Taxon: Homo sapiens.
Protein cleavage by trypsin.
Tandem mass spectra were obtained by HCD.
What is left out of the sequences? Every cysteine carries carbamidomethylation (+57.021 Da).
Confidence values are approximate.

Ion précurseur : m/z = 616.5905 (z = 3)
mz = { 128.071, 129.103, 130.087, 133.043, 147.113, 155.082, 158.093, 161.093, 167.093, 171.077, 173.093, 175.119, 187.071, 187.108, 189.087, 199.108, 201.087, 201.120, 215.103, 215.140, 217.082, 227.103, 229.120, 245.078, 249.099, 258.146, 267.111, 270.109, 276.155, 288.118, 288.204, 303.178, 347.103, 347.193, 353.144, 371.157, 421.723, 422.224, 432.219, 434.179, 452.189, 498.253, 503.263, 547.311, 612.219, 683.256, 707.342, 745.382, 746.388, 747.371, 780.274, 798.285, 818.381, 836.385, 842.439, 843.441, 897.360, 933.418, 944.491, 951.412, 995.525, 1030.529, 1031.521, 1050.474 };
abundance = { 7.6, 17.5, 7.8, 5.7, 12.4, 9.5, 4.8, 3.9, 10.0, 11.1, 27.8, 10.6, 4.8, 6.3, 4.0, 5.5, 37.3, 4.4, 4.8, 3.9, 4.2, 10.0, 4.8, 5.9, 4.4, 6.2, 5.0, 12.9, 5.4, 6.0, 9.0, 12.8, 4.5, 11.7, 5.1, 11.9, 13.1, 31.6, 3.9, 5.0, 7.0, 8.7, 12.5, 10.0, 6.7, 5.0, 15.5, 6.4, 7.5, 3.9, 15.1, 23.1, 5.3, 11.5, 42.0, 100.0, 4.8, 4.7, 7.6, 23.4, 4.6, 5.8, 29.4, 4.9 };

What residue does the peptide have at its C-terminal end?
K, that is, lysine.

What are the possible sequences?
EHGQCADVDECSLAEK (almost certain)

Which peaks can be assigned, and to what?
129.103 → y1-H2O+
130.087 → y1-NH3+
133.043 → imm C(cam)
147.113 → y1+
249.099 → b2-H2O+
258.146 → y2-H2O+
267.111 → b2+
276.155 → y2+
347.103 → CAD internal
347.193 → y3+
434.179 → b4-H2O+
452.189 → b4+
547.311 → y5+
612.219 → b5+
683.256 → b6+
707.342 → y6+
780.274 → b7-H2O+
798.285 → b7+
818.381 → y7-H2O+
836.385 → y7+
897.360 → b8+
951.412 → y8+
1050.474 → y9+
Another precursor seems to contribute: AESTPEIAEQR, 2+, precursor 615.80. Ions: y1+ 175.119, b2+ 201.087, b3+ 288.118, y2+ 303.178, y3+ 432.219, y6+ 745.382, y7+ 842.439